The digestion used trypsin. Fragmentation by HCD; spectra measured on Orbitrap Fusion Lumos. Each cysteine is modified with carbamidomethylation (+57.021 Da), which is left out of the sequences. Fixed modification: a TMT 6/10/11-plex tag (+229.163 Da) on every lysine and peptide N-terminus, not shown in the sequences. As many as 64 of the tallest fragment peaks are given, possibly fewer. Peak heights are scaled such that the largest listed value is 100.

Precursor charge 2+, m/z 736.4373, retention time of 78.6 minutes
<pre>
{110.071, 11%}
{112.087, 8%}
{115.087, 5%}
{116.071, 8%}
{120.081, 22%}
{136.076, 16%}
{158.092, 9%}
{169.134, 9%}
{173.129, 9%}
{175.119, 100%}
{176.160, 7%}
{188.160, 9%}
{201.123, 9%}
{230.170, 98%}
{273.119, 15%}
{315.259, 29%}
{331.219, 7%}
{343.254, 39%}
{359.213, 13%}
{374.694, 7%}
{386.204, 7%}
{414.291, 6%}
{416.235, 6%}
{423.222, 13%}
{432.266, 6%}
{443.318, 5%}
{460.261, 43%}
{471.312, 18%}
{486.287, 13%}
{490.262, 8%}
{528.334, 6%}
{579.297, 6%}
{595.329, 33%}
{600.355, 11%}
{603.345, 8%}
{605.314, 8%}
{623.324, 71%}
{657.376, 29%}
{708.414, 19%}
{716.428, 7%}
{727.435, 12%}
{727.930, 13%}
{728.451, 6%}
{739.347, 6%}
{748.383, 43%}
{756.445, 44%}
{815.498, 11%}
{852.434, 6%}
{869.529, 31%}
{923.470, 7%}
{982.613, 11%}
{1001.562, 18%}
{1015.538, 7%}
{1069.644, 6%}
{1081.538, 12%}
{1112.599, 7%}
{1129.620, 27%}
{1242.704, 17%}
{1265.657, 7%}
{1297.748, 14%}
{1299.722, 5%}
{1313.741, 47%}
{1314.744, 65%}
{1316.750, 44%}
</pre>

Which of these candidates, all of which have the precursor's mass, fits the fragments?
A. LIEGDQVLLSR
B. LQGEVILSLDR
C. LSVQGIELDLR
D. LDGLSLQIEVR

Pick B, LQGEVILSLDR. Counting the matched b and y ions gives 4 for A, 16 for B, 5 for C and 5 for D.

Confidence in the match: 0.99
Annotated peaks:
- Imm-R-NH3, 112.087
- y1-NH3, 158.092
- y1, 175.119
- tag ion, 230.170
- y2-NH3, 273.119
- a1, 315.259
- b1, 343.254
- y3-NH3, 386.204
- a2, 443.318
- b2, 471.312
- y4, 490.262
- b3, 528.334
- y5, 603.345
- b4, 657.376
- y6, 716.428
- precursor-H2O 2+, 727.435
- precursor-NH3 2+, 727.930
- a5, 728.451
- b5, 756.445
- y7, 815.498
- b6, 869.529
- b7, 982.613
- y9, 1001.562
- b8, 1069.644
- y10-NH3, 1112.599
- y10, 1129.620
- b10, 1297.748
Likely co-fragmented peptide: AGQFDPVALSAALDQSPHR/3 at m/z 737.06, with b3 486.287, y6 739.347, b5 748.383, y7 852.434, y8 923.470, b8 1015.538, y10 1081.538, y12 1265.657